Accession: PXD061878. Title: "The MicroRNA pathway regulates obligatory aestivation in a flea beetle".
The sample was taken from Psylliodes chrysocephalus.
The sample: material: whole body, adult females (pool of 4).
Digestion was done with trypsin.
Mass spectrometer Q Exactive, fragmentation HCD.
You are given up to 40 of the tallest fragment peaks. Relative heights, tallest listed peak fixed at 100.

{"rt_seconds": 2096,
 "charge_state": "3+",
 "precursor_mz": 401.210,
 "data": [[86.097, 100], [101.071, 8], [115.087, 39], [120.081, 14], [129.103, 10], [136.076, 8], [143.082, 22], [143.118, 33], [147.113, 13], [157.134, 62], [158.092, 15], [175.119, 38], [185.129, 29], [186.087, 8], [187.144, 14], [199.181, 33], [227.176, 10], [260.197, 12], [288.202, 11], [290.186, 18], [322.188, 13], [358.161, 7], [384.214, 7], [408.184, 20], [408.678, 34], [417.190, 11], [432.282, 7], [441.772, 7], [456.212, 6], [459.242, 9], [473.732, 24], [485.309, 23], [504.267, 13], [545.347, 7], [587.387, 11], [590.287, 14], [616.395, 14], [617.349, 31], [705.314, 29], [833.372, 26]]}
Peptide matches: {"AALLQDMHFR": "99%"}
Modifications: none | Chemical formula: C53H84N16O14S | Theoretical neutral mass: 1200.6074 Da | Intensity explained: 68% | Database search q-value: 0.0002 | Source protein: Agenet-like domain-containing protein (PSYICH_LOCUS2203, A0A9P0CHW2) | Organism: Psylliodes chrysocephalus | Neutral mass: 1200.608 Da | Stretches of unproven order: none
Peaks accounted for: imm(L/I) at 86.097; imm(Q) at 101.071; a2 at 115.087; imm(F) at 120.081; b2 at 143.082; AL-CO internal at 157.134; y1-NH3 at 158.092; y1 at 175.119; AL internal at 185.129; LL-CO internal at 199.181; LL internal at 227.176; y2 at 322.188; y6-H2O(2+) at 408.184; y6-NH3(2+) at 408.678; y6(2+) at 417.190; y3 at 459.242; y7(2+) at 473.732; y4 at 590.287; y5 at 705.314; y6 at 833.372